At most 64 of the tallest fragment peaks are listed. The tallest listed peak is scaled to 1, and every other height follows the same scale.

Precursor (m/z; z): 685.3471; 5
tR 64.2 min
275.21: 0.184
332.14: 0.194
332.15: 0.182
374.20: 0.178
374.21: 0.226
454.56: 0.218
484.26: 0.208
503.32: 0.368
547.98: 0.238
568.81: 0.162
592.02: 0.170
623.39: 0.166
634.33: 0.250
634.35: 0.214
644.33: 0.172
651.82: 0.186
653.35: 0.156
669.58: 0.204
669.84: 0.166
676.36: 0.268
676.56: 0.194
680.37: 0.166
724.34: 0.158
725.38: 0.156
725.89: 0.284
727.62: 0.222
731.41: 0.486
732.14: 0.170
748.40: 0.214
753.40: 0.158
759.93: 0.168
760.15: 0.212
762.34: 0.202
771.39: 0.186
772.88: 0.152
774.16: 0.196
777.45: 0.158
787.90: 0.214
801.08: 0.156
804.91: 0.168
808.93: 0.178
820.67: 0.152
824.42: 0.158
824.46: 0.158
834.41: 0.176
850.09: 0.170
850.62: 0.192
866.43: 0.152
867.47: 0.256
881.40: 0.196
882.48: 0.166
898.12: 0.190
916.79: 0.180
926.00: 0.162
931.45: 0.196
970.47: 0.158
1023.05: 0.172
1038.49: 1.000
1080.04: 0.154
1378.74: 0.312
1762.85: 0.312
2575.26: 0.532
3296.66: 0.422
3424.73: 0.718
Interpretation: GAEM(ox)IAHTIKPNVAIVTDVC(cam)HDTTTPMIDKK (prob. 0.60)
Measured neutral mass: 3421.699 Da
Peak labels: y2 at 275.21; y4 at 503.32; y5 at 634.35; b14++ at 725.38; y6 at 731.41; y15++ at 881.40; b25+++ at 898.12; b13 at 1378.74

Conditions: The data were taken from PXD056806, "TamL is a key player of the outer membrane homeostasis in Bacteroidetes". Sample from Flavobacterium johnsoniae. Sample details: medium: CYE medium. Digestion was done with trypsin. Spectra from timsTOF Pro.